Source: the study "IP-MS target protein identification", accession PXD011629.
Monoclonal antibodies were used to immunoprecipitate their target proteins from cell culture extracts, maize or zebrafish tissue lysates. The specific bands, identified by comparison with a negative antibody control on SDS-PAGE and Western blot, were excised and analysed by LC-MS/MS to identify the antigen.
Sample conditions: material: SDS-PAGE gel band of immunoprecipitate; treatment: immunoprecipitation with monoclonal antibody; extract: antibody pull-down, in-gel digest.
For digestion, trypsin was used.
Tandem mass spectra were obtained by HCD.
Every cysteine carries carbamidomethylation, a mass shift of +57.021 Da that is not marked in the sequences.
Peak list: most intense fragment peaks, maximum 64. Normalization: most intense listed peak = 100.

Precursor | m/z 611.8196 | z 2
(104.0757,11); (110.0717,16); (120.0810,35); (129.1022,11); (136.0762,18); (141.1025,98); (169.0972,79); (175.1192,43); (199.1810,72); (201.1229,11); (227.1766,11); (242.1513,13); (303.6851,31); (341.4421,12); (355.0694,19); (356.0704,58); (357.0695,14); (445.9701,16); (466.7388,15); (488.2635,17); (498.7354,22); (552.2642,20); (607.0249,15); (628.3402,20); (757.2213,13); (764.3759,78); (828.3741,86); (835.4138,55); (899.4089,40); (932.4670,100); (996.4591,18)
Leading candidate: LIPAFEM(ox)VMR
Assignment confidence: more likely than not, 65%
Lower-ranked matches: LIPAFEMVM(ox)R, less likely, 35%
The peaks do not settle the modification site.
Fragment annotation, assuming the first: immonium F at 120.0810; y1 at 175.1192; a2 at 199.1810; b2 at 227.1766; y8-CH4SO++ at 466.7388; y4-CH4SO at 488.2635; y8++ at 498.7354; y4 at 552.2642; y6-CH4SO at 764.3759; y6 at 828.3741; y7-CH4SO at 835.4138; y7 at 899.4089; y8-CH4SO at 932.4670; y8 at 996.4591